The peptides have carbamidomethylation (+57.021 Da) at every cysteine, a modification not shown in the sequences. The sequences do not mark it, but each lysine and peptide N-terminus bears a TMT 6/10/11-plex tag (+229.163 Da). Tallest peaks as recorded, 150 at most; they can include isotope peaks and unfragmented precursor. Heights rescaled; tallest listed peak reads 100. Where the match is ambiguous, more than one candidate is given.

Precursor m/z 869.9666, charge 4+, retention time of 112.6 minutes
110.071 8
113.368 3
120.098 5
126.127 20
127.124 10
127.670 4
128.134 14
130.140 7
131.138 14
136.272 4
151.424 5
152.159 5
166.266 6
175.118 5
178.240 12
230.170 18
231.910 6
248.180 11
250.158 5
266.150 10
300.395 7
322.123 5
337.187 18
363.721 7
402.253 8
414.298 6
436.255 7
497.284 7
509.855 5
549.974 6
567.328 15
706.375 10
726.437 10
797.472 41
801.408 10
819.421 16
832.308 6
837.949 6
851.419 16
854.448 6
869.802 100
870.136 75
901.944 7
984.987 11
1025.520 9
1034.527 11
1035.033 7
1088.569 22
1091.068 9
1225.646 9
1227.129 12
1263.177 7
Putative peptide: TAPVQAPPAAVIVTETPEPAM[Oxidation]TSGVYRPPGAR, probability 60%; else other, probability 40%
Measured neutral mass: 3475.837 Da
Peak assignments: reporter ion 126.127 | reporter ion 127.124 | reporter ion 128.134 | reporter ion 130.140 | reporter ion 131.138 | y1 175.118 | intact tag 230.170 | internal-APP 266.150 | internal-APPA 337.187 | b2 402.253 | internal-PPAAV 436.255 | y5 497.284 | b5 726.437 | b6 797.472 | y16-CH4SO(2+) 819.421 | y16(2+) 851.419 | y17(2+) 901.944

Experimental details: Biological source: Felis catus. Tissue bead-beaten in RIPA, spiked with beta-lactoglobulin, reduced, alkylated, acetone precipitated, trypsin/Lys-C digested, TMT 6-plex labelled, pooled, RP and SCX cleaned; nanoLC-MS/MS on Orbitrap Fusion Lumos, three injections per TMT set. Conditions of this sample: material: kidney medulla. For digestion, trypsin was used. The peptides were measured on Orbitrap Fusion Lumos.